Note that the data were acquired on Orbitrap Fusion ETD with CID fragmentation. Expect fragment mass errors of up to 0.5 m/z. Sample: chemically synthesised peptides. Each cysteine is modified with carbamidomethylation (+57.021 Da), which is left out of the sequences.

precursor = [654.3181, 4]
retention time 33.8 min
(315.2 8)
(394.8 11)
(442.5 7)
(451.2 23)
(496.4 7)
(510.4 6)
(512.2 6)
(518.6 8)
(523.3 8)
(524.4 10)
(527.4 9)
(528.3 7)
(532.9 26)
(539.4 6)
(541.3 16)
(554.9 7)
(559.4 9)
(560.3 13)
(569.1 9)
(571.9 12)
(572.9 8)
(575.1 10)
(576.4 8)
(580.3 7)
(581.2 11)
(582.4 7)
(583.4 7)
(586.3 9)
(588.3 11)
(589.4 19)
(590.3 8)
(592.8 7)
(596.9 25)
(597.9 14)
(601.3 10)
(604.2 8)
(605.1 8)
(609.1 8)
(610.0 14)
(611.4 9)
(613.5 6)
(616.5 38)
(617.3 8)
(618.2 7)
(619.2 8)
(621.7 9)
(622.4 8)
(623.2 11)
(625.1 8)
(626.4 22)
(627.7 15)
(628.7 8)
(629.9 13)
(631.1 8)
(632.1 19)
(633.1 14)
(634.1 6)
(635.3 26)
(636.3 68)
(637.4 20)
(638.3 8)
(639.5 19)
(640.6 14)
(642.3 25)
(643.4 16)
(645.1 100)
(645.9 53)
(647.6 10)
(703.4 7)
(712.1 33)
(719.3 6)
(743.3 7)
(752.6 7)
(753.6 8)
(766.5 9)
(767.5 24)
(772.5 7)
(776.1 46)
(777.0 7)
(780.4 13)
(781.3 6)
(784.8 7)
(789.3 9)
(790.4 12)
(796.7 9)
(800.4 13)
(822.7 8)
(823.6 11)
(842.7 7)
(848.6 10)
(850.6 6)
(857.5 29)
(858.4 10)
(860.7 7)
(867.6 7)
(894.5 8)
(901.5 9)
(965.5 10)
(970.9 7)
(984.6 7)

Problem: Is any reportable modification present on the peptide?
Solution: Modifications to report: none.

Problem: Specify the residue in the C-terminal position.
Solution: It is arginine (R).

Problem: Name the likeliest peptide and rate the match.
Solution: TNHHLANLYQNMSVLENHHWR
Confidence in the match: 98%

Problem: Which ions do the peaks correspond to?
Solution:
mz,ion
776.1,y12++
712.1,y11++
857.5,y13++
635.3,y4
532.9,b9++
596.9,b10++
451.2,b8++
394.8,b7++
901.5,b8
586.3,b5-NH3
970.9,y15++

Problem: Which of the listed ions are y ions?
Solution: y4, y11, y12, y13 and y15.

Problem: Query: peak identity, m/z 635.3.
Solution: Peak m/z 635.3 -> y4: the last 4 residues (HHWR), charge 1+.

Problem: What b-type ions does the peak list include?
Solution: b7, b8, b9 and b10.